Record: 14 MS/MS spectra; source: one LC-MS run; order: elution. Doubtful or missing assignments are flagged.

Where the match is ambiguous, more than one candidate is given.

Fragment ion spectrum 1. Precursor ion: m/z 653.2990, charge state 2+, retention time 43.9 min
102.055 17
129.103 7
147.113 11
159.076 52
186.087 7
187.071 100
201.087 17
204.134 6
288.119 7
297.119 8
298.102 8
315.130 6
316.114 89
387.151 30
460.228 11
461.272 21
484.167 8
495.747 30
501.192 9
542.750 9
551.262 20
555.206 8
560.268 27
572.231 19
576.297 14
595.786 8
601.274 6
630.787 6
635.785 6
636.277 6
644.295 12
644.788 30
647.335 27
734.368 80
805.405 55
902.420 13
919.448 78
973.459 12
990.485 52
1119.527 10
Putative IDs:
* DAEANASADK[Carbamidomethyl]EK: 55%
* DAEANASADKE[Carbamidomethyl]K: 20%
The peaks do not settle the modification site.
Neutral mass: 1304.583 Da
Fragment ions under the best match:
y1 147.11
y3 461.27
y4 576.30
y5 647.34
y6 734.37
y7 805.41
y8 919.45
y8 2+ 460.23
y9 990.49
y9 2+ 495.75
y10 1119.53
y10 2+ 560.27
y11 2+ 595.79
b2 187.07
b3 316.11
b4 387.15
b5 501.19
b6 572.23
y1-H2O 129.10
y8-NH3 902.42
y9-NH3 973.46
y10-H2O 2+ 551.26
b3-H2O 298.10
b5-NH3 484.17
b6-NH3 555.21
a2 159.08
a3 288.12
parent-H2O 2+ 644.30
parent-NH3 2+ 644.79
internal AN 186.09
internal AE 201.09
internal EAN-H2O 297.12
internal EAN 315.13
E immonium 102.06

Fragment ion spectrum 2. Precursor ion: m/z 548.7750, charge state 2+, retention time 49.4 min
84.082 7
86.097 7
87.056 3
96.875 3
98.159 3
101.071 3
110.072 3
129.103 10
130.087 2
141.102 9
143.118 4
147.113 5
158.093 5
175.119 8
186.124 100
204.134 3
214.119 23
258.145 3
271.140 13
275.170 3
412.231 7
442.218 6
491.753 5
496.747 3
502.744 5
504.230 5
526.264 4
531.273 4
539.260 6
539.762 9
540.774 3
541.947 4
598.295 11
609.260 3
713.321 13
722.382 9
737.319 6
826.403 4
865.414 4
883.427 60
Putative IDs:
* [Carbamidomethyl]-GVGLDGEHQK: 80%
Neutral mass: 1095.535 Da
Fragment ions:
y1 147.11
y2 275.17
y3 412.23
y5 598.30
y6 713.32
y7 826.40
y8 883.43
y8 2+ 442.22
y9 2+ 491.75
b2 214.12
b3 271.14
y1-H2O 129.10
y1-NH3 130.09
y2-NH3 258.15
y8-H2O 865.41
a1 87.06
a2 186.12
K-NH3 immonium 84.08
L/I immonium 86.10
Q immonium 101.07
H immonium 110.07

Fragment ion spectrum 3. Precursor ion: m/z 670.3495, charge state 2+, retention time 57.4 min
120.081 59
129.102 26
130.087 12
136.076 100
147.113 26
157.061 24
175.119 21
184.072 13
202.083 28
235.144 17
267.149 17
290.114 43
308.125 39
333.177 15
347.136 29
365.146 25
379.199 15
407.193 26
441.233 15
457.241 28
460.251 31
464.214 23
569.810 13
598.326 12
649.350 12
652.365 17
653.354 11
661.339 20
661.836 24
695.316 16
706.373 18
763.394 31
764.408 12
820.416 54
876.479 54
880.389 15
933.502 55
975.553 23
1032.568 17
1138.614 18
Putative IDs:
* [Carbamidomethyl]-GSYVLNSTKGEK: 55%
Neutral mass: 1338.684 Da
Fragment ions:
y1 147.11
y3 333.18
y6 649.35
y7 763.39
y8 876.48
y9 975.55
y10 1138.61
y10 2+ 569.81
b2 202.08
b3 365.15
b4 464.21
y1-H2O 129.10
y1-NH3 130.09
b2-H2O 184.07
b3-H2O 347.14
parent-H2O 2+ 661.34
parent-NH3 2+ 661.84
Y immonium 136.08

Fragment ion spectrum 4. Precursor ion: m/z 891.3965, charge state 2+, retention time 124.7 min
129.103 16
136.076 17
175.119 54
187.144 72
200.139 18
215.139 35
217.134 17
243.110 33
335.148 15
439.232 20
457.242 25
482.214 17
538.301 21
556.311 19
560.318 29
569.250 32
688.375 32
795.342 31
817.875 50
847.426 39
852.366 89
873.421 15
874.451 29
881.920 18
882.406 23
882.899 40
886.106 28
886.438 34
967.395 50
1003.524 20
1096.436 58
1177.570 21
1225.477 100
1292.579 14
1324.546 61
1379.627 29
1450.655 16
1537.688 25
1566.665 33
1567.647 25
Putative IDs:
* TLGGQVEEDGPESFC[Carbamidomethyl]R isolated at M+1: 99%
Modifications: carbamidomethylation on C15 | Elemental formula: C73H113N21O29S | Neutral mass: 1780.778 Da (M+1 peak) | Order not shown by the fragments: T1-L2, G3-Q5, P11-E12
Fragment ions:
y1 175.12
y2 335.15
y3 482.21
y4 569.25
y6 795.34
y7 852.37
y8 967.40
y9 1096.44
y10 1225.48
y11 1324.55
y14 1566.67
b2 215.14
b5 457.24
b6 556.31
b5-H2O 439.23
b6-H2O 538.30
a2 187.14
internal GGQ 243.11

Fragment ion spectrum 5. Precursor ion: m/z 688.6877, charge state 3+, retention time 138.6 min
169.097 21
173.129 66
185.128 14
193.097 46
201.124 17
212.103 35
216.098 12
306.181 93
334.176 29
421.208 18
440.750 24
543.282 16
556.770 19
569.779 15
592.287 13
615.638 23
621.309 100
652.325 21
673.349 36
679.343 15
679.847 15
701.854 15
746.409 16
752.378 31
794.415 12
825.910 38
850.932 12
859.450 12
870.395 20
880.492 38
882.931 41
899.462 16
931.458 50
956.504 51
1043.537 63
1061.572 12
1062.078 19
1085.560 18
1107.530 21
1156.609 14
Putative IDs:
* SIPNFTVM[Oxidation]APKDEAELQR isolated at M+2: 90%
Modifications: oxidation on M8 | Elemental formula: C89H144N24O30S | Neutral mass: 2063.041 Da (M+2 peak) | Order not shown by the fragments: S1-I2, P10-R18
Fragment ions:
y9 1085.56
y9 2+ 543.28
y10 1156.61
y11 2+ 652.33
y12 2+ 701.85
y13 2+ 752.38
y14 2+ 825.91
y15 2+ 882.93
y16 2+ 931.46
y16 3+ 621.31
b2 201.12
y15-CH4SO 2+ 850.93
y16-CH4SO 2+ 899.46
a2 173.13

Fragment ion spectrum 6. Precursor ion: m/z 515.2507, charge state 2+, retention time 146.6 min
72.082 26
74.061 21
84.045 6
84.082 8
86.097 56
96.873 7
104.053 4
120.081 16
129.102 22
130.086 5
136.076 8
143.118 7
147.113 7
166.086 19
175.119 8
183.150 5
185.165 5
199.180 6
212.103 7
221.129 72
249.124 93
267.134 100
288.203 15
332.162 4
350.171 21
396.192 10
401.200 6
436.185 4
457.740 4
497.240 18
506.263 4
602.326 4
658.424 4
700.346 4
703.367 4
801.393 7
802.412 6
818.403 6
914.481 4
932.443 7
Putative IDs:
* PNDTAQDIR: 90%
Modifications: none | Elemental formula: C41H68N14O17 | Error: -1.8 ppm | Neutral mass: 1028.487 Da | Order not shown by the fragments: A5-D7
Fragment ions:
y1 175.12
y2 288.20
y5 602.33
y6 703.37
y7 818.40
y8 932.44
b2 212.10
T immonium 74.06
Q-NH3 immonium 84.05
L/I immonium 86.10

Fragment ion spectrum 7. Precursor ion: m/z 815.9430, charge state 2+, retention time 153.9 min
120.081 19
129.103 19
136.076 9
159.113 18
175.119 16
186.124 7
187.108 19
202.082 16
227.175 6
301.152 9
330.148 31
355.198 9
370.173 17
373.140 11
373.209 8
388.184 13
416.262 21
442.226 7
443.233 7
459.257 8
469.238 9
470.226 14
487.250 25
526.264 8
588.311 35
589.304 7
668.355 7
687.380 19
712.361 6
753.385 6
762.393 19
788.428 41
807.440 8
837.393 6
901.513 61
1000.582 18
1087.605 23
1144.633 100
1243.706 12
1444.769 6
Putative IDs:
* SVSNVGSVLTVGDGIAR: 99%
Modifications: none | Elemental formula: C68H119N21O25 | Error: +1.7 ppm | Neutral mass: 1629.871 Da | Order not shown by the fragments: S1-V2, S3-N4, G12-D13, G14-A16
Fragment ions:
y1 175.12
y4 416.26
y6 588.31
y7 687.38
y8 788.43
y9 901.51
y10 1000.58
y11 1087.61
y12 1144.63
y13 1243.71
y15 1444.77
b2 187.11
b4 388.18
b5 487.25
b4-H2O 370.17
b5-H2O 469.24
b5-NH3 470.23
b6-H2O 526.26
b8-H2O 712.36
a2 159.11
a5 459.26
internal SN 202.08
internal VSN 301.15

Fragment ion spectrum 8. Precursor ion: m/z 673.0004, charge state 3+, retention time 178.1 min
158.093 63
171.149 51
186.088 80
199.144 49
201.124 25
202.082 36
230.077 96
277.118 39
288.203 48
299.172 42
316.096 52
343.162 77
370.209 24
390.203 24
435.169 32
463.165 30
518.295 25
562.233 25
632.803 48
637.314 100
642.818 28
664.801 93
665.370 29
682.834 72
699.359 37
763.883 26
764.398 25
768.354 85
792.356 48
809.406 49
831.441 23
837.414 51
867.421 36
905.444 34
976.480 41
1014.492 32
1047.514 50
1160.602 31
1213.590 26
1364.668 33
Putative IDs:
* NDLFELANTSM[Oxidation]VFGDAKK isolated at M+1: 90%
Modifications: oxidation on M11 | Elemental formula: C88H138N22O30S | Neutral mass: 2015.979 Da (M+1 peak) | Order not shown by the fragments: N1-D2, N8-F13, G14-K18
Fragment ions:
y5 518.30
y11 1213.59
y12 2+ 642.82
y13 2+ 699.36
y14 2+ 763.88
y15 2+ 837.41
b2 230.08
b3 343.16
a2 202.08
internal LAN 299.17
internal LFE 390.20

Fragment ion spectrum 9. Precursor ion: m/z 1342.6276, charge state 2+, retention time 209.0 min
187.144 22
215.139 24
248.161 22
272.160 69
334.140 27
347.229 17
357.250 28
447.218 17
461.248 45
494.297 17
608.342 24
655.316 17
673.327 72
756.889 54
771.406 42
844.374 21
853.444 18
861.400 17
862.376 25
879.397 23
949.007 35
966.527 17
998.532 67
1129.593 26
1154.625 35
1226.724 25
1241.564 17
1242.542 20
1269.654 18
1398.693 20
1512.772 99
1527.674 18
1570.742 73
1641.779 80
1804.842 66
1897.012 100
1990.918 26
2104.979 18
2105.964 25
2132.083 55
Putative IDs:
* YSTVQNWYAGDEDGVGGIYNFVTK isolated at M+1: 99%
Modifications: none | Elemental formula: C122H171N29O40 | Neutral mass: 2683.241 Da (M+1 peak) | Order not shown by the fragments: Y1-Q5, G10-D11, G14-V15, G16-I18, T23-K24
Fragment ions:
y2 248.16
y3 347.23
y4 494.30
y5 608.34
y6 771.41
y9 998.53
y11 1154.63
y12 1269.65
y13 1398.69
y15 1570.74
y16 1641.78
y17 1804.84
y18 1990.92
y19 2104.98
b7 879.40
b3-H2O 334.14
b7-NH3 862.38
y19 M+1 2105.96

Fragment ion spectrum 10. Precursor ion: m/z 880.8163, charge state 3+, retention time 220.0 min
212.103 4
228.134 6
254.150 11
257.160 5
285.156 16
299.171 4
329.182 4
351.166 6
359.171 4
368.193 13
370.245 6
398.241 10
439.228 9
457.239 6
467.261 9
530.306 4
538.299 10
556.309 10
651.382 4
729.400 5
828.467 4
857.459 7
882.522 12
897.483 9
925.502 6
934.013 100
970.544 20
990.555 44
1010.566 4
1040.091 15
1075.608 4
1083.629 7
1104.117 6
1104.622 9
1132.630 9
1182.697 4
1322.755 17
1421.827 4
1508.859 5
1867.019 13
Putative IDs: no confident match
Neutral mass: 2639.427 Da

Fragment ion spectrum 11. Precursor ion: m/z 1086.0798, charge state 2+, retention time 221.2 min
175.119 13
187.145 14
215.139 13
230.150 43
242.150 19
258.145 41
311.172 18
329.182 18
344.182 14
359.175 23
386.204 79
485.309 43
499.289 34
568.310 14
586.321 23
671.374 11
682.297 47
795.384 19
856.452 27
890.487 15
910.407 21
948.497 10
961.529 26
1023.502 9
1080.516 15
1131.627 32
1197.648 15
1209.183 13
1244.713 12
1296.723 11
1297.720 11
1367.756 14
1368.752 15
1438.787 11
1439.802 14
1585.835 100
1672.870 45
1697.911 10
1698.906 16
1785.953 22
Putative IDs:
* [Carbamidomethyl]-SLQLSPDELGLATADLETLK: 35%
Neutral mass: 2170.145 Da
Fragment ions:
y8 890.49
y9 961.53
y11 1131.63
y12 1244.71
y15 1585.84
y16 1672.87
y17 1785.95
b2 258.15
b3 386.20
b4 499.29
b5 586.32
y18-H2O 2+ 948.50
b5-H2O 568.31
b9-NH3 1023.50
b10-NH3 1080.52
a2 230.15
internal TL-CO 187.15
internal TL 215.14
internal LQ 242.15
internal QLS-H2O 311.17
internal QLS 329.18
internal LET 344.18

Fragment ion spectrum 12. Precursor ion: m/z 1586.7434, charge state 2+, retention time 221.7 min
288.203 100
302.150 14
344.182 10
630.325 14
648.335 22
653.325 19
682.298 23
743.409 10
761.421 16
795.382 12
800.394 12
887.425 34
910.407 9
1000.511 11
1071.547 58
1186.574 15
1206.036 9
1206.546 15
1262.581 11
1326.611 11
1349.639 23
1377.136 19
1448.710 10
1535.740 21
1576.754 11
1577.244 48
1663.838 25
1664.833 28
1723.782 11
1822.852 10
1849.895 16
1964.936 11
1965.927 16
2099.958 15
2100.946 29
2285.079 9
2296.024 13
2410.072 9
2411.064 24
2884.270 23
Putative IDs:
* ATFVTGAIN[Deamidated]SEDDADKSVYDALSFSYDLR isolated at M+1: 90%
Modifications: deamidation on N9 | Elemental formula: C139H207N33O52 | Neutral mass: 3171.472 Da (M+1 peak) | Order not shown by the fragments: A1-V4, G6-A7, S10-D12, A14-D15, S25-D27, L28-R29
Fragment ions:
y2 288.20
y5 653.33
y6 800.39
y7 887.43
y8 1000.51
y9 1071.55
y10 1186.57
y11 1349.64
y12 1448.71
y13 1535.74
y14 1663.84
y16 1849.90
y17 1964.94
y20 2296.02
y21 2411.06
y21 2+ 1206.04
y22 2+ 1262.58
y24 2+ 1326.61
y25 2+ 1377.14
b7 648.34
b8 761.42
b17 1723.78
b18 1822.85
b20 2100.95
b22 2285.08
b27 2884.27
b3-H2O 302.15
b7-H2O 630.33
b8-H2O 743.41
parent-H2O 2+ 1577.24
y21 2+ M+1 1206.55
y14 M+1 1664.83
y17 M+1 1965.93

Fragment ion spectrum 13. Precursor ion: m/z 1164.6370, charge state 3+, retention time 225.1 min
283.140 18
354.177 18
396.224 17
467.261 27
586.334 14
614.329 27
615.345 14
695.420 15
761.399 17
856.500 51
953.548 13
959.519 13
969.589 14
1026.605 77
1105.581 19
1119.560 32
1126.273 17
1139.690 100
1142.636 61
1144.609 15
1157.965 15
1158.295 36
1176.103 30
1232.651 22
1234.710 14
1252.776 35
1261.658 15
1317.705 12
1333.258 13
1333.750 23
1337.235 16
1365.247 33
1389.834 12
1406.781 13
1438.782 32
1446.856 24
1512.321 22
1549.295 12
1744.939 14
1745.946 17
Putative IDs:
* LPNAAFFGGM[Oxidation]GHAALLGTTSLGHIIGIGAIQGLAAR isolated at M+2: 90%
Modifications: oxidation on M10 | Elemental formula: C157H253N45O43S | Neutral mass: 3490.889 Da (M+2 peak) | Order not shown by the fragments: P2-A4, G8-M10, G11-L16, G17-L21, G28-R36
Fragment ions:
y9 856.50
y10 969.59
y11 1026.61
y12 1139.69
y13 1252.78
y14 1389.83
y14 2+ 695.42
y15 1446.86
y20 2+ 953.55
y26 2+ 1234.71
y29 2+ 1365.25
y30 2+ 1438.78
y31 2+ 1512.32
y35 3+ 1126.27
b4 396.22
b5 467.26
b6 614.33
b7 761.40
b23 2+ 1119.56
b24 2+ 1176.10
b25 2+ 1232.65
b27 2+ 1317.71
y30-CH4SO 2+ 1406.78
a6 586.33
parent-CH4SO 3+ 1142.64
parent-H2O 3+ 1157.97
parent-NH3 3+ 1158.30
internal PNA 283.14
internal PNAA 354.18

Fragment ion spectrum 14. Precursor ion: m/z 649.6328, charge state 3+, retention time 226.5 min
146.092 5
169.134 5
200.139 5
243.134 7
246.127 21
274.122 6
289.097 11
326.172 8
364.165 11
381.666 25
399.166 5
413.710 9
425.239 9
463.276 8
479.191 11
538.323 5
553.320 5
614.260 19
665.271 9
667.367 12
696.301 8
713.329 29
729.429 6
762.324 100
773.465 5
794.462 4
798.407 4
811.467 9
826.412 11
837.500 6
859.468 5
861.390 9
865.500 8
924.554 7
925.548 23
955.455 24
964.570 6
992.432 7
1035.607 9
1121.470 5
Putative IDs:
* [Carbamidomethyl]-AC[Carbamidomethyl]PLDVLEMVPWDGC[Carbamidomethyl]K: 85%
Modifications: carbamidomethylation on the N-terminus, carbamidomethylation on C2 and carbamidomethylation on C15 | Elemental formula: C84H131N21O26S3 | Error: +1.5 ppm | Neutral mass: 1945.877 Da | Order not shown by the fragments: A1-C2, P3-D5, G14-K16
Fragment ions:
y3 364.17
y4 479.19
y5 665.27
y6 762.32
y6 2+ 381.67
y7 861.39
y8 992.43
y9 1121.47
b2 289.10
b5 614.26
b6 713.33
b7 826.41
b8 955.46
internal LE 243.13
internal PLD 326.17
internal PWD 399.17
internal PLDV 425.24
internal PLDVL 538.32
internal PLDVLE 667.37

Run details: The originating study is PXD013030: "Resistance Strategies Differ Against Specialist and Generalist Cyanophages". Sample details: organism: Synechococcus; treatment: cyanophage infection. Proteins were cut into peptides with trypsin. MS2 spectra: HCD, acquired on Q Exactive.